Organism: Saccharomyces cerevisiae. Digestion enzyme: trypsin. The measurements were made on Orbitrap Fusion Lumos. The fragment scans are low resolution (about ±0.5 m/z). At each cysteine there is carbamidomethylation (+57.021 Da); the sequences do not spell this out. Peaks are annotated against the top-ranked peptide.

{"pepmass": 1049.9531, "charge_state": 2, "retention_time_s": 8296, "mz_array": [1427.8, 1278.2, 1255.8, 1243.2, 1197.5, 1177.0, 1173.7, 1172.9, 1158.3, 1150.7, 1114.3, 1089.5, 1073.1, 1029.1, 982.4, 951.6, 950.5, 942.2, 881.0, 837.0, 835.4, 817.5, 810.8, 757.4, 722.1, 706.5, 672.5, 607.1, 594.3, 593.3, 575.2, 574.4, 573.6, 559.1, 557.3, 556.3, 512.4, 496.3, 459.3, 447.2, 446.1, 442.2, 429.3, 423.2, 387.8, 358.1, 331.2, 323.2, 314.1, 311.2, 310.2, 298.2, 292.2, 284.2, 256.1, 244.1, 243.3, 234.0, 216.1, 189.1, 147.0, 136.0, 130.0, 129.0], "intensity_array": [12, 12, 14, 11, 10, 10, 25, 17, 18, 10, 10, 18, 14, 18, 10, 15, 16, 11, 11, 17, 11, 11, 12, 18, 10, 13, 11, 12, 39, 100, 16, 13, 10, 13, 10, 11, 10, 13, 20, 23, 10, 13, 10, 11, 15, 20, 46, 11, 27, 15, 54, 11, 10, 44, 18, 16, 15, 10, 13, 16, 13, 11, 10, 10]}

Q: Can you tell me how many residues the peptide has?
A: 16 residues.

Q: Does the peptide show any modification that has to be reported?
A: Yes. Modification list: phosphorylation on S1.

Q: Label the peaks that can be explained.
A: 147.0 = y1; 310.2 = y2; 496.3 = y3; 593.3 = y4; 706.5 = y5; 835.4 = y6; 950.5 = y7; 1150.7 = y9; 1427.8 = y11; 429.3 = b3; 130.0 = y1-NH3; 292.2 = y2-H2O; 575.2 = y4-H2O; 331.2 = b3-H3PO4; 459.3 = b4-H3PO4; 574.4 = b5-H3PO4; 136.0 = imm(Y); 594.3 = y4 M+1

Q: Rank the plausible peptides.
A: S[Phospho]FNQDYNTVDELPWYK
Chance of being right: 0.99

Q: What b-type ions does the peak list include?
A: b3.

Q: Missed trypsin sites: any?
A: None were missed.

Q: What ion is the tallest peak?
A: The identity of the m/z 593.3 peak is y4: the last 4 residues (PWYK), charge 1+.